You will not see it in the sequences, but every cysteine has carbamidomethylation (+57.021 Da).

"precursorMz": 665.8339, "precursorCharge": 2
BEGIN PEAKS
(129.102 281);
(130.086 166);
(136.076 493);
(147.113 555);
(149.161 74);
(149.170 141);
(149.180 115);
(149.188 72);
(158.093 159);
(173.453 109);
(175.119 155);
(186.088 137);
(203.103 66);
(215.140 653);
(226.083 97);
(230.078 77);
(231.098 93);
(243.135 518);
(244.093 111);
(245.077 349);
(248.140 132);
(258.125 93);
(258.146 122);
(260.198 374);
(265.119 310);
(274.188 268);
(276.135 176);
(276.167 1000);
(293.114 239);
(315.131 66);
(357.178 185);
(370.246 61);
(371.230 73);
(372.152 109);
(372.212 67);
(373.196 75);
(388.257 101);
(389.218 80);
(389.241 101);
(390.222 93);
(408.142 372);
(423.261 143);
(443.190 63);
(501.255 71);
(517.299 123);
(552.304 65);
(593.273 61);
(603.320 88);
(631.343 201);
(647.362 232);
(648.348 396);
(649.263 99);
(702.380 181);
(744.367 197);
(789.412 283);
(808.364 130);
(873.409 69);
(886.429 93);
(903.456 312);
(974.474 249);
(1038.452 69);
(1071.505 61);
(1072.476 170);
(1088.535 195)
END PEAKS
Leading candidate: IENANSANEQIK
ID confidence: 99%
Molecular formula: C54H91N17O22
Monoisotopic mass: 1329.6525 Da
Matched intensity: 39%
Protein match: Oligoendopeptidase, M3 family (HMPREF0397_0887, D5RCF2)
Residues whose order the peaks leave open: I1-E2
Assignments:
mz,ion
129.102,y1-H2O
130.086,y1-NH3
147.113,y1
215.140,a2
243.135,b2
260.198,y2
315.131,int. ENA
357.178,b3
370.246,y3-H2O
371.230,y3-NH3
372.152,int. NEQ
388.257,y3
443.190,int. ANEQ
517.299,y4
631.343,y5
702.380,y6
789.412,y7
886.429,y8-NH3
903.456,y8
1071.505,y10-NH3
1088.535,y10

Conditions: This one is from Fusobacterium nucleatum subsp. nucleatum ATCC 23726. Digestion was done with trypsin. For these measurements the instrument was Orbitrap Fusion and fragmentation was done by HCD.